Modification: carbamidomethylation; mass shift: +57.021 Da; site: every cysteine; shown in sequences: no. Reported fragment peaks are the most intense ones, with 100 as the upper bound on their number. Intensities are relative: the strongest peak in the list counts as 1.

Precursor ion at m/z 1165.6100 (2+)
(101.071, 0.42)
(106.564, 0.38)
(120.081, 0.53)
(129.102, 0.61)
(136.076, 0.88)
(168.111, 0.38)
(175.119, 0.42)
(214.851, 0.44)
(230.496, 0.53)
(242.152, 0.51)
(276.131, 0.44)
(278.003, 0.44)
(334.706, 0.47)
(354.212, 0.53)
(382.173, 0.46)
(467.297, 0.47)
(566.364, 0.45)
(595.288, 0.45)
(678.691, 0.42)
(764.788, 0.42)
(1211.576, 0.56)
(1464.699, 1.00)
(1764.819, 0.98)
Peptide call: [Delta:H(2)C(2)]-AKQIVWNGPVGVFEWEAFAR (0.35) or something else (0.65)
Precursor neutral mass: 2329.205 Da
Fragment ions: immonium Q (101.07), immonium F (120.08), y(1) (175.12), b(3) (354.21), b(4) (467.30), b(5) (566.36), y(10) (1211.58), y(13) (1464.70), y(15) (1764.82)

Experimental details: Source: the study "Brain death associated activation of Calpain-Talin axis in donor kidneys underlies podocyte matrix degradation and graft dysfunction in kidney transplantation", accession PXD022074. Organism of origin: Homo sapiens. Sample details: run type: fraction series; material: kidney cortex biopsy, pooled; fraction: gel slice 15. Protease for the digest: trypsin. Measured on Q Exactive HF.